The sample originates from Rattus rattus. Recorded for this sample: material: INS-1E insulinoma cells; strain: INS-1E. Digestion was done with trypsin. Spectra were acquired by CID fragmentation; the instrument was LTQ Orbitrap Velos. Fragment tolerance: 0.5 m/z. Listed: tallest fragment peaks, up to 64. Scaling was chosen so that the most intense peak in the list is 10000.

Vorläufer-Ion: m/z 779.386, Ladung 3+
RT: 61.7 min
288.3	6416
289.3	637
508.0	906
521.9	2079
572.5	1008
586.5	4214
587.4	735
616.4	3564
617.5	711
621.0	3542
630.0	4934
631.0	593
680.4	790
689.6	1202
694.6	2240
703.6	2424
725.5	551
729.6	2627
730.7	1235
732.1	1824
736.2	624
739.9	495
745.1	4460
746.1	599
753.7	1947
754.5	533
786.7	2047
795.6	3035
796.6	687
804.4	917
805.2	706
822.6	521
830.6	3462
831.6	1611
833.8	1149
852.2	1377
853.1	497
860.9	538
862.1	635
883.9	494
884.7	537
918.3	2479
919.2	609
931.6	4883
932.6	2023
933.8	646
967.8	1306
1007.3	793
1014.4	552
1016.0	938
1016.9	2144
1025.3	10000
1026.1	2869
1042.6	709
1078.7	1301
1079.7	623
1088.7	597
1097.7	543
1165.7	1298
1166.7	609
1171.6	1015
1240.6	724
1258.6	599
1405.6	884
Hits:
  (+304.21)-RYEC(+57.02)EESFTTLNVDIR (prob. 99%)
Theoretical neutral mass: 2335.1421 Da
Cleavages seen: 10 of 15
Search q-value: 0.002
Measured neutral mass: 2335.136 Da
Termini: one end was not made by the enzyme
Residues whose order the peaks leave open: R1-E5, I15-R16
Fragment annotation: y2 +IR 288.3; y5 +NVD 616.4; y6 +L 729.6; y7 +T 830.6; y8 +T 931.6; y9 +F 1078.7; y10 +S 1165.7; b5 1042.6; b5++ 521.9; b6 +E 1171.6; b6++ 586.5; b7 +S 1258.6; b7++ 630.0; b10++ +FTT 804.4; b11++ +L 860.9; b12++ +N 918.3; b13++ +V 967.8; b14++ +D 1025.3; b7-H2O 1240.6; b8-H2O++ 694.6; b9-H2O++ 745.1; b10-H2O++ 795.6; b11-H2O++ 852.2; a3 725.5; b8++ or y12-H2O++ 703.6; b9++ or b3 753.7; y5 isotope 617.5; y6 isotope 730.7; y7 isotope 831.6; y8 isotope 932.6; y9 isotope 1079.7; y10 isotope 1166.7